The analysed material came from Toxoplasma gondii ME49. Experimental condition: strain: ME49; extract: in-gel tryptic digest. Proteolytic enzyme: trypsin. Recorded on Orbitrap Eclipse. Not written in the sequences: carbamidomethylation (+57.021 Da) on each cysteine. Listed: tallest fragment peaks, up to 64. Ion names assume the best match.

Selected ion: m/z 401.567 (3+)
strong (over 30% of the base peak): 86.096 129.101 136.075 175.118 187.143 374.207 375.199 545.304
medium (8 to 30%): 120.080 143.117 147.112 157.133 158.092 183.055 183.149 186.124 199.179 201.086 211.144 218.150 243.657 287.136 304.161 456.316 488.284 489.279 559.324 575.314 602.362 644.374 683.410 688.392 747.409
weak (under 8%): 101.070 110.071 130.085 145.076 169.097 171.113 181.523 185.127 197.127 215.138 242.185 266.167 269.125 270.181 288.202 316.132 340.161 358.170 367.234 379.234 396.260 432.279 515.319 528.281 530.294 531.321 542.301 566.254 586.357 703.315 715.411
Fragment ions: 86.096 (Imm-L/I), 136.075 (Imm-Y), 143.117 (internal-GL-28), 157.133 (internal-LA-28), 158.092 (y1-17), 169.097 (b2-17), 171.113 (internal-GL), 175.118 (y1), 183.149 (internal-PL-28), 185.127 (internal-LA), 186.124 (b2), 201.086 (internal-AE), 211.144 (internal-PL), 270.181 (internal-VGL), 287.136 (y2-17), 304.161 (y2), 358.170 (y3-17), 374.207 (internal-PLY), 375.199 (y3), 379.234 (b4-17), 396.260 (b4), 488.284 (y4), 528.281 (y5-17), 530.294 (internal-PLYVG), 542.301 (b5-17), 545.304 (y5), 559.324 (b5), 644.374 (y6), 715.411 (b7)
Plausible peptides:
#1 GKPLYVGLAER (confidence 98%)
Chemical formula: C55H91N15O15; Theoretical neutral mass: 1201.6819 Da; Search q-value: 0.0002; Source protein: Polyadenylate-binding protein (TGME49_224850, S8GEW7); Position in protein: 455-465; Organism: Toxoplasma gondii; Order not fixed by the main ion series: G1-K2, P3-L4